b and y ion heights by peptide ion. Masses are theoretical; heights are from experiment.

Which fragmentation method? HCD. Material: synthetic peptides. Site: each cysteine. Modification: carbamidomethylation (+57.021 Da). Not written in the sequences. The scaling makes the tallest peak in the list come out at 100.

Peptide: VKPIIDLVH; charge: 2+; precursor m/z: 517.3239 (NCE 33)
156.077 50 y1
228.171 24 b2
255.145 17 y2
325.223 6 b3
368.229 10 y3
403.742 59 y7++
467.790 20 y8++
483.256 12 y4
596.340 43 y5
709.424 15 y6
806.477 100 y7

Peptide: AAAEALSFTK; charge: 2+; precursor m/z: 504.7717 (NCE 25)
143.081 67 b2
147.113 7 y1
214.119 31 b3
248.160 10 y2
343.161 23 b4
395.229 12 y3
398.216 2 y7++
414.198 12 b5
433.735 30 y8++
469.253 7 y9++
482.261 40 y4
527.282 6 b6
595.345 42 y5
614.314 2 b7
666.382 92 y6
795.425 56 y7
866.462 100 y8
937.499 8 y9

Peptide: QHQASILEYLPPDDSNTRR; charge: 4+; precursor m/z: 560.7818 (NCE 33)
175.119 9 y1
266.125 4 b2
317.175 5 y5++
353.172 15 y9+++
374.688 12 y6++
389.714 2 b7++
394.183 2 b3
432.202 5 y7++
454.235 3 b8++
465.220 3 b4
480.728 26 y8++
529.255 100 y9++
552.253 5 b5
585.797 16 y10++
633.343 6 y5
665.337 13 b6
667.328 21 y11++
731.850 16 y12++
748.370 4 y6
778.421 6 b7
788.392 5 y13++
907.463 13 b8
960.449 2 y8
1070.526 4 b9

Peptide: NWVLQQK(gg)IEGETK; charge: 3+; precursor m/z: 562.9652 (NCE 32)
147.113 47 y1
248.160 40 y2
301.130 55 b2
400.198 27 b3
434.225 42 y4
459.748 11 y7++
513.282 7 b4
563.267 100 y5
587.807 14 y9++
627.336 17 b9++
644.349 45 y10++
676.351 70 y6
693.883 27 y11++
769.399 8 b6
918.489 41 y7
1046.548 35 y8
1174.606 15 y9

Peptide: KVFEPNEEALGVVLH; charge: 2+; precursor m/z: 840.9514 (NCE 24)
156.077 100 y1
228.171 8 b2
269.161 53 y2
368.229 21 y3
375.239 7 b3
467.298 2 y4
504.282 35 b4
524.319 9 y5
579.295 2 b10++
589.314 19 y11++
607.806 10 b11++
637.403 5 y6
657.340 19 b12++
706.875 13 b13++
708.440 4 y7
727.370 3 y13++
776.904 5 y14++
837.483 5 y8
844.420 5 b7
973.463 4 b8
1044.500 4 b9
1080.568 2 y10
1157.584 6 b10
1177.621 37 y11
1214.605 4 b11
1306.664 4 y12
1313.674 11 b12
1412.742 14 b13
1453.732 6 y13
1525.826 8 b14